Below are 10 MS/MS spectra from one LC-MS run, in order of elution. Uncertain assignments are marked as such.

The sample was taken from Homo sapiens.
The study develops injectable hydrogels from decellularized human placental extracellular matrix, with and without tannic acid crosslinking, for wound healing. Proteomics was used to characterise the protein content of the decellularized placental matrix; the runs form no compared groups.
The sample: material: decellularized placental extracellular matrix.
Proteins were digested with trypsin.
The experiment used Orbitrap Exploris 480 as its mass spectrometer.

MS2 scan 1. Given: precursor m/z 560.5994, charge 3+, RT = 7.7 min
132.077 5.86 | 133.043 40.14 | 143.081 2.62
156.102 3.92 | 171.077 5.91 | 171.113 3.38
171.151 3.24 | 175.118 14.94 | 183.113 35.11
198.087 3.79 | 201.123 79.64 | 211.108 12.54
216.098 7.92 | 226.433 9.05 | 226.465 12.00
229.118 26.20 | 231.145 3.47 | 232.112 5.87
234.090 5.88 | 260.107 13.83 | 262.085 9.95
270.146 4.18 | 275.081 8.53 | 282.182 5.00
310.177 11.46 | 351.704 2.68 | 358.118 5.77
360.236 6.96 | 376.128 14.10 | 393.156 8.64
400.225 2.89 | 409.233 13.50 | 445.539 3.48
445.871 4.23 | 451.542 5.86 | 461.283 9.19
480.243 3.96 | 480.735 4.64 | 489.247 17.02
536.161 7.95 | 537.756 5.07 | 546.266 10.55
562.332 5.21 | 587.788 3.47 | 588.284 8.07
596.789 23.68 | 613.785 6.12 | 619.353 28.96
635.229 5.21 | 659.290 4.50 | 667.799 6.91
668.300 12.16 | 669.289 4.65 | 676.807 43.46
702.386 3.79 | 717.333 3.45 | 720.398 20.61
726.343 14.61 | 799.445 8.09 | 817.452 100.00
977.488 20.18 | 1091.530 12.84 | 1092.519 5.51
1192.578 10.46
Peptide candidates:
1. EVVC[Carbamidomethyl]TNC[Carbamidomethyl]PTGTTGKR	confident
Fragment ions: immonium C(cam) at 133.043 | y1 at 175.118 | int TN-H2O at 198.087 | a2 at 201.123 | b2-H2O at 211.108 | int TN at 216.098 | b2 at 229.118 | y4^2+ at 231.145 | int VC[Carbamidomethyl]-CO at 232.112 | int C[Carbamidomethyl]T-CO at 234.090 | int VC[Carbamidomethyl] at 260.107 | int C[Carbamidomethyl]T at 262.085 | int NC[Carbamidomethyl] at 275.081 | y6^2+ at 310.177 | y7-H2O^2+ at 351.704 | int C[Carbamidomethyl]TN-H2O at 358.118 | y3 at 360.236 | int C[Carbamidomethyl]TN at 376.128 | y8-H2O^2+ at 400.225 | y8^2+ at 409.233 | y12^3+ at 451.542 | y4 at 461.283 | y9-H2O^2+ at 480.243 | y9-NH3^2+ at 480.735 | y9^2+ at 489.247 | int C[Carbamidomethyl]TNC[Carbamidomethyl] at 536.161 | y10-NH3^2+ at 537.756 | y10^2+ at 546.266 | y5 at 562.332 | y11-H2O^2+ at 587.788 | y11-NH3^2+ at 588.284 | y11^2+ at 596.789 | y6 at 619.353 | y12-H2O^2+ at 667.799 | y12-NH3^2+ at 668.300 | y12^2+ at 676.807 | y7-H2O at 702.386 | y13-H2O^2+ at 717.333 | y7 at 720.398 | y13^2+ at 726.343 | y8-H2O at 799.445 | y8 at 817.452 | y9 at 977.488 | y10 at 1091.530 | y11 at 1192.578

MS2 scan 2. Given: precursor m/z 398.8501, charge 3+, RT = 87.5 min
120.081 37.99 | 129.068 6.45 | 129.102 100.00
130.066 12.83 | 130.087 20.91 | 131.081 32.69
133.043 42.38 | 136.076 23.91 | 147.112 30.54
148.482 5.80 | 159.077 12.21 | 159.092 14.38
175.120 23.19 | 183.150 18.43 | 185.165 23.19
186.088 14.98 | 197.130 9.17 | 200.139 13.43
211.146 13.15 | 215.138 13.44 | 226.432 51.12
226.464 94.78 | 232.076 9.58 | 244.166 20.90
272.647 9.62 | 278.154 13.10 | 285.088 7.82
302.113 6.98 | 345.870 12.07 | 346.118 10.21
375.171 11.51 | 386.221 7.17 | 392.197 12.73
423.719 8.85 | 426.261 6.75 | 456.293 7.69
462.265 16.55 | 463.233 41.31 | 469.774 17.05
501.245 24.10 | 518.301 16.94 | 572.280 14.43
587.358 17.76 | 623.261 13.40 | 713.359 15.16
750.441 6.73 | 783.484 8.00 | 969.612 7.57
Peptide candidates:
1. AKWDAC[Carbamidomethyl]ANMK	confident
Fragment ions: y1-H2O at 129.102 | y1-NH3 at 130.087 | immonium C(cam) at 133.043 | y1 at 147.112 | immonium W at 159.092 | b2 at 200.139 | y2 at 278.154 | int C[Carbamidomethyl]AN at 346.118 | y3-NH3 at 375.171 | b3 at 386.221 | y3 at 392.197 | y4 at 463.233 | b4 at 501.245 | b5 at 572.280 | y5 at 623.261

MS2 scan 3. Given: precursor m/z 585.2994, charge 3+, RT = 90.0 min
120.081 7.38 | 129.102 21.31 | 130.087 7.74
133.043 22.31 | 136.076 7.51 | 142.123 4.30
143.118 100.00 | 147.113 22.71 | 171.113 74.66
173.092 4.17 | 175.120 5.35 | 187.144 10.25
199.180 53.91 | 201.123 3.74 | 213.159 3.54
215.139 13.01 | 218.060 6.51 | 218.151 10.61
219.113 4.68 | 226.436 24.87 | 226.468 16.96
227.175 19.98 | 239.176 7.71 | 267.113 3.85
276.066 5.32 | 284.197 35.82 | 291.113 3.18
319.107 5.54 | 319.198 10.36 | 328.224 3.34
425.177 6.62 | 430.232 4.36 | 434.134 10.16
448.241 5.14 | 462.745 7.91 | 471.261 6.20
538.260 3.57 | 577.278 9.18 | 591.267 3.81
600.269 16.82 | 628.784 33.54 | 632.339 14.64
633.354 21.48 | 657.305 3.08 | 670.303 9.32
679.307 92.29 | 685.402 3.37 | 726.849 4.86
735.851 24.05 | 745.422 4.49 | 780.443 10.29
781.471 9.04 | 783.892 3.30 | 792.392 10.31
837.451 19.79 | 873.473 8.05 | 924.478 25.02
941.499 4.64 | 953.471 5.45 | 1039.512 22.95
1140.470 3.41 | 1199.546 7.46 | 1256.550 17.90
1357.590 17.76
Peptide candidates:
1. AVLITGC[Carbamidomethyl]DSGFGKETAK	confident
Fragment ions: immonium F at 120.081 | y1-H2O at 129.102 | y1-NH3 at 130.087 | immonium C(cam) at 133.043 | a2 at 143.118 | y1 at 147.113 | b2 at 171.113 | int TA at 173.092 | int IT-CO at 187.144 | int LI-CO at 199.180 | y2-NH3 at 201.123 | int VL at 213.159 | int IT at 215.139 | int GC[Carbamidomethyl] at 218.060 | y2 at 218.151 | int LI at 227.175 | int C[Carbamidomethyl]D at 276.066 | b3 at 284.197 | int TGC[Carbamidomethyl] at 319.107 | y3 at 319.198 | int LIT at 328.224 | y4-H2O at 430.232 | int TGC[Carbamidomethyl]D at 434.134 | y4 at 448.241 | y9^2+ at 462.745 | y11-H2O^2+ at 591.267 | y11^2+ at 600.269 | y12^2+ at 628.784 | y6 at 633.354 | y13-H2O^2+ at 670.303 | y13^2+ at 679.307 | y14-H2O^2+ at 726.849 | y14^2+ at 735.851 | y15-NH3^2+ at 783.892 | y15^2+ at 792.392 | y8 at 837.451 | y9 at 924.478 | y10 at 1039.512 | y11 at 1199.546 | y12 at 1256.550 | y13 at 1357.590

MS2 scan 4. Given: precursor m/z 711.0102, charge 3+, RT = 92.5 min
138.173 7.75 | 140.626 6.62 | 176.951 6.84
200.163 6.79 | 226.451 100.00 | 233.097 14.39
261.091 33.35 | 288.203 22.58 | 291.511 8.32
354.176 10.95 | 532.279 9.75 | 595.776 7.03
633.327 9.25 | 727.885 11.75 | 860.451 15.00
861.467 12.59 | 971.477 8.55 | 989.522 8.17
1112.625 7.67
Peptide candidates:
1. MEMPSTPQQLQNLTEDIR	probable
Fragment ions: a2 at 233.097 | b2 at 261.091 | y2 at 288.203 | int PQQ at 354.176 | y4 at 532.279 | y5 at 633.327 | y12^2+ at 727.885 | y7 at 860.451 | y8-NH3 at 971.477

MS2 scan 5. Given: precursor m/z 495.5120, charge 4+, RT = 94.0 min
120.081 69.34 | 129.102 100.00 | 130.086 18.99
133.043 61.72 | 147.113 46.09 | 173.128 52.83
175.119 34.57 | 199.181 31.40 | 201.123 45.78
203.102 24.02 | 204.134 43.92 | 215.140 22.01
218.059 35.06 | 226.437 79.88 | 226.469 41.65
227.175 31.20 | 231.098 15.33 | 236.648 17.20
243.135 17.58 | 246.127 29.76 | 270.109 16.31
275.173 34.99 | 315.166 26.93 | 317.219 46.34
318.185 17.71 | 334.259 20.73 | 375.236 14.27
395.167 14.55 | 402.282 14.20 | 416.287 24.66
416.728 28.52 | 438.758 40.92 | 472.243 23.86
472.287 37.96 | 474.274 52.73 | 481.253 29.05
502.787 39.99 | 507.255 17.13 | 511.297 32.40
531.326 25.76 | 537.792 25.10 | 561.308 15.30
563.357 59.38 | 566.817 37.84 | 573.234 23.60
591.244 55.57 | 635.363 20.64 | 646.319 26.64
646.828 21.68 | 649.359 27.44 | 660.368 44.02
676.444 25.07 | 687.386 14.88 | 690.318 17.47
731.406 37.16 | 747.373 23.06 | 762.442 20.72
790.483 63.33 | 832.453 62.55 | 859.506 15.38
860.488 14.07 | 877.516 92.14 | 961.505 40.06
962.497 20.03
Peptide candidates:
1. REIVHIQAGQC[Carbamidomethyl]GNQIGAK	possible
2. REIVHLQAGQC[Carbamidomethyl]GNQIGAK	possible
The I/L forms fit the peaks equally well.
Fragment ions (top candidate): y1-H2O at 129.102 | y1-NH3 at 130.086 | immonium C(cam) at 133.043 | y1 at 147.113 | y2-NH3 at 201.123 | y3 at 275.173 | b5^2+ at 318.185 | b7^2+ at 438.758 | b8^2+ at 474.274 | b9^2+ at 502.787 | b10^2+ at 566.817 | b5 at 635.363 | b11^2+ at 646.828 | y7 at 687.386
Probably co-isolated: LSNIFVIGK, charge 2, m/z 495.80; its peaks: y2 at 204.134 | b3 at 315.166 | y3 at 317.219 | y4 at 416.287 | y5 at 563.357 | y6 at 676.444 | y7 at 790.483 | y8 at 877.516

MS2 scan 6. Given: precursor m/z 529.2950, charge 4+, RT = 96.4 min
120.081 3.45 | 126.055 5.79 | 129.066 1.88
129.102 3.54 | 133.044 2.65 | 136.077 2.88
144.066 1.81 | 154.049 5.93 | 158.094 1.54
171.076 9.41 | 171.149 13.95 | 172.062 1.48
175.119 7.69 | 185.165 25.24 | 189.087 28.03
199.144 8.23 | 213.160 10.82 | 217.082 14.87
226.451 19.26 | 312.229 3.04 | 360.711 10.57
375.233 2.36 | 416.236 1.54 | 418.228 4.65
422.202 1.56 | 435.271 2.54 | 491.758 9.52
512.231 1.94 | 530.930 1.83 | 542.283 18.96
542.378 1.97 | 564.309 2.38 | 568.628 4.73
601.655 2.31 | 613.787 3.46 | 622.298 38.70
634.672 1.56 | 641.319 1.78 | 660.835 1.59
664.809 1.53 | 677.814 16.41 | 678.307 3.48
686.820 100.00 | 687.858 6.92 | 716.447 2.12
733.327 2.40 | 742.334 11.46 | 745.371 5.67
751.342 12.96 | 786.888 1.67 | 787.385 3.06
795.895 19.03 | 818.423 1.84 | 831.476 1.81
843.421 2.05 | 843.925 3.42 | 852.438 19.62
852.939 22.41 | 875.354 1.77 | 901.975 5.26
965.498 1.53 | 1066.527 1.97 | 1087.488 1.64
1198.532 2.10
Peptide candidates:
1. VIVVITDGRSQDDVNKISR	confident
Fragment ions: y1-NH3 at 158.094 | y1 at 175.119 | a2 at 185.165 | b2 at 213.160 | b3 at 312.229 | y3 at 375.233 | y7^2+ at 416.236 | y14^3+ at 530.930 | y15^3+ at 568.628 | y16^3+ at 601.655 | y17^3+ at 634.672 | y12^2+ at 687.858 | y6 at 716.447 | y13^2+ at 745.371 | y14-H2O^2+ at 786.888 | y14-NH3^2+ at 787.385 | y14^2+ at 795.895 | y7 at 831.476 | y15-H2O^2+ at 843.421 | y15-NH3^2+ at 843.925 | y15^2+ at 852.438 | y15^2+ iso1 at 852.939 | y16^2+ at 901.975

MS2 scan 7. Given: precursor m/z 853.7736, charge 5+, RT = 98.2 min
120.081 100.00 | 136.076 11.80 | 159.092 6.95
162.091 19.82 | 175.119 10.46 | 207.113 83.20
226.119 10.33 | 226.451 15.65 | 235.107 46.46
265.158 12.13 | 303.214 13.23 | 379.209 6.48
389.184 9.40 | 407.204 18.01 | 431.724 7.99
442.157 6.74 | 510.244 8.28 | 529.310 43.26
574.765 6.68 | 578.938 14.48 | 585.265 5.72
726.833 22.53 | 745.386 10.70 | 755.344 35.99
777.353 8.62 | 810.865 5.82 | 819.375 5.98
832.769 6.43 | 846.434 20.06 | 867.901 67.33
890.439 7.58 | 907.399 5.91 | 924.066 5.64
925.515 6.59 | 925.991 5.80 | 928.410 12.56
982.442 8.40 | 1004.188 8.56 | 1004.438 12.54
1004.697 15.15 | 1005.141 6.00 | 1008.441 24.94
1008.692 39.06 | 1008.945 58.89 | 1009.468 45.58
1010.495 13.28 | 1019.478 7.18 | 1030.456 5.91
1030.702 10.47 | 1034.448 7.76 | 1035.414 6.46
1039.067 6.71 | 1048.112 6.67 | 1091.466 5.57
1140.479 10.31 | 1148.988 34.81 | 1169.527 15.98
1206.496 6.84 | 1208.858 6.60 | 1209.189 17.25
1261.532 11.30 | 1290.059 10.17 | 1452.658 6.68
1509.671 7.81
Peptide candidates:
1. FSPATHPSEGLEENYC[Carbamidomethyl]RNPDNDPQGPWC[Carbamidomethyl]YTTDPEKR	probable
Fragment ions: immonium F at 120.081 | immonium Y at 136.076 | immonium W at 159.092 | y1 at 175.119 | a2 at 207.113 | int PQ at 226.119 | b2 at 235.107 | y4^2+ at 265.158 | y2 at 303.214 | int PATH at 407.204 | int PDND at 442.157 | y4 at 529.310 | y14^3+ at 578.938 | y9^2+ at 585.265 | y11^2+ at 726.833 | y6 at 745.386 | y12^2+ at 755.344 | y13-NH3^2+ at 810.865 | y13^2+ at 819.375 | y7 at 846.434 | y14^2+ at 867.901 | y16^2+ at 982.442 | b29^3+ at 1140.479 | y9 at 1169.527 | y30^3+ at 1208.858 | y30^3+ iso1 at 1209.189 | y11 at 1452.658 | y12 at 1509.671

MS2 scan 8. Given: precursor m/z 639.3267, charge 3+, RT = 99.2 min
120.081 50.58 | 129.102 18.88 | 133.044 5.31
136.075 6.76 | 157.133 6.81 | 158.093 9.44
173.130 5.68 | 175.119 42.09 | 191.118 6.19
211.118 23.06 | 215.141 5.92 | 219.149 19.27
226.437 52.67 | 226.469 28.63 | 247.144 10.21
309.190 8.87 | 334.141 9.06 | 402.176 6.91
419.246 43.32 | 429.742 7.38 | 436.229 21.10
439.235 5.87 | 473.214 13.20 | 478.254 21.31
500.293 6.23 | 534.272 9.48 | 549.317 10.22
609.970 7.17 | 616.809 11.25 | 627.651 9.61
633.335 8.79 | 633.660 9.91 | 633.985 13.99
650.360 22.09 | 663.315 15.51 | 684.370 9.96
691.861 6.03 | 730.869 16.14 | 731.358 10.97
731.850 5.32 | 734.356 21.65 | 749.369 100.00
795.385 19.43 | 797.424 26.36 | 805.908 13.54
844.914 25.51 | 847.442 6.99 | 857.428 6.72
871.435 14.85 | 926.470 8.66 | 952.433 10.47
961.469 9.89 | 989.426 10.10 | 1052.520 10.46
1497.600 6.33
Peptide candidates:
1. ARVEVERDNLAEDIMR	confident
Fragment ions: y1-NH3 at 158.093 | y1 at 175.119 | b2-NH3 at 211.118 | y3 at 419.246 | b4-NH3 at 439.235 | b8^2+ at 478.254 | y4 at 534.272 | y10^2+ at 616.809 | prec-H2O^3+ at 633.335 | prec-NH3^3+ at 633.660 | y5 at 663.315 | b6 at 684.370 | b12^2+ at 691.861 | y12^2+ at 730.869 | y6 at 734.356 | b13^2+ at 749.369 | y13^2+ at 795.385 | b14^2+ at 805.908 | y14^2+ at 844.914 | y7 at 847.442 | b15^2+ at 871.435 | y8 at 961.469 | b9-NH3 at 1052.520

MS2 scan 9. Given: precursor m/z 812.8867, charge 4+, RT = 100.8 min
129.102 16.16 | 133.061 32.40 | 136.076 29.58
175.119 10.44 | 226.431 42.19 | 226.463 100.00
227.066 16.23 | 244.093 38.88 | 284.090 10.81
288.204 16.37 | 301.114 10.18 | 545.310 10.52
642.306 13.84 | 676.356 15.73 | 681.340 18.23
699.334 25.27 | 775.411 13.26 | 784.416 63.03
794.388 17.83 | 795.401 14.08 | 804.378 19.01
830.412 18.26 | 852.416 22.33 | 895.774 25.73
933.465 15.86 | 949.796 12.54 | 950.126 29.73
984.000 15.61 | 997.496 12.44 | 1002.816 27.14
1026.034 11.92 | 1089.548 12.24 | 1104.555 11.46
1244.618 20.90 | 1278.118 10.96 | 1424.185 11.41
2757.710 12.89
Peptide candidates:
1. DQGTYEDYVEGLRVFDKEGNGTVMGAEIR	probable
Fragment ions: immonium Y at 136.076 | y1 at 175.119 | b2-NH3 at 227.066 | b2 at 244.093 | b3-NH3 at 284.090 | y2 at 288.204 | b3 at 301.114 | y5 at 545.310 | y6 at 676.356 | y13^2+ at 681.340 | y7 at 775.411 | b14-H2O^2+ at 804.378 | y23^3+ at 852.416 | y9 at 933.465 | y25^3+ at 949.796 | y25^3+ iso1 at 950.126 | y20^2+ at 1089.548 | y11 at 1104.555 | y23^2+ at 1278.118 | y25^2+ at 1424.185

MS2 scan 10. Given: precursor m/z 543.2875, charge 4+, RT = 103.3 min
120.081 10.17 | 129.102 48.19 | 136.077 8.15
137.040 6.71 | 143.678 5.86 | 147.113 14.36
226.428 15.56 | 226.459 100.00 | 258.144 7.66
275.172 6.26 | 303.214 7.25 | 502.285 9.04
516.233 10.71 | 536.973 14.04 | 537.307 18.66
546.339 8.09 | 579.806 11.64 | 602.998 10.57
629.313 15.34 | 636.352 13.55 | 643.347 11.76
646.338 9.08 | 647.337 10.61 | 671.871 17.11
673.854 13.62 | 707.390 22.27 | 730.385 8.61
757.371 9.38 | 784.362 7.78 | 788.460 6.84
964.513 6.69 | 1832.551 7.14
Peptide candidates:
1. KEEELQAALARLDDEIAQK	confident
Fragment ions: y1-H2O at 129.102 | y1 at 147.113 | b2 at 258.144 | y2 at 275.172 | b4 at 516.233 | y10^2+ at 579.806 | b5 at 629.313 | y11^2+ at 636.352 | y12^2+ at 671.871 | y13^2+ at 707.390 | b6 at 757.371